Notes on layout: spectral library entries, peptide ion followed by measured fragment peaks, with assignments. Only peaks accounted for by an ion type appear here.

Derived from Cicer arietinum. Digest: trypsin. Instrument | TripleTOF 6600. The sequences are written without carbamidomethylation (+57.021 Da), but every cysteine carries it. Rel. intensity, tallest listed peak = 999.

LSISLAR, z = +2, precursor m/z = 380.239
173.126 182 a2
201.121 363 b2
229.133 91 y2-NH3
280.177 121 y5^2
296.196 91 b3-H2O
371.232 121 p-H2O^2
401.238 30 b4
446.272 971 y4
541.349 61 y5-H2O
559.359 999 y5
646.387 878 y6
Probability correct: 90%